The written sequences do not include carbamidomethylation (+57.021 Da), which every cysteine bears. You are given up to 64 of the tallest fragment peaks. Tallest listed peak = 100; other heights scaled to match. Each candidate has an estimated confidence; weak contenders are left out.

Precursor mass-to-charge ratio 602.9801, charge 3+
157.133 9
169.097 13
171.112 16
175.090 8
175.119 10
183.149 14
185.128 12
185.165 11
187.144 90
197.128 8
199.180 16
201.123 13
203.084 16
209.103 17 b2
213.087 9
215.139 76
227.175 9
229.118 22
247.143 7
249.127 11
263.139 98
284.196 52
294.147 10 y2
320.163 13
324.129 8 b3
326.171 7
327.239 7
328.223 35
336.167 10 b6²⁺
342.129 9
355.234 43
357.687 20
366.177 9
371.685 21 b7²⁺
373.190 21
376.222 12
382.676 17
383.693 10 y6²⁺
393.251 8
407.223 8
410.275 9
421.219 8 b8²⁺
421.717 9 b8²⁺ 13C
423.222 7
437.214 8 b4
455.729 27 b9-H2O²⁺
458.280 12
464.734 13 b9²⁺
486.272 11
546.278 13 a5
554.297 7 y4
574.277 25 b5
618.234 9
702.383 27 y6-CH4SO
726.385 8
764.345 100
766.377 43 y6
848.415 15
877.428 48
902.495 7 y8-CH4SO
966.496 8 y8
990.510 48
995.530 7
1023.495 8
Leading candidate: AHDIHPAVSIPDLFM[+15.9949]K
ID confidence: very high
Mass error: +2.8 ppm
Bonds covered: 11 of 15
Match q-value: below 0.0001
Protein match: Ribonucleoside-diphosphate reductase subunit alpha (nrdA, O66503)
Protein positions: 340-355
Protein's organism: Aquifex aeolicus
Measured neutral mass: 1805.918 Da

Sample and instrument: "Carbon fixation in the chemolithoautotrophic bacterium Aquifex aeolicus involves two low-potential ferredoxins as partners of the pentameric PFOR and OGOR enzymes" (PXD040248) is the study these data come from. The sample material stems from Aquifex aeolicus. Conditions of this sample: strain: VF5; material: cells; medium: SME mineral medium with thiosulfate under H2/CO2; time: late exponential phase; extract: total protein extract (5% SDS), S-Trap digestion. Digestion: trypsin. Spectra were recorded on Q Exactive using HCD fragmentation.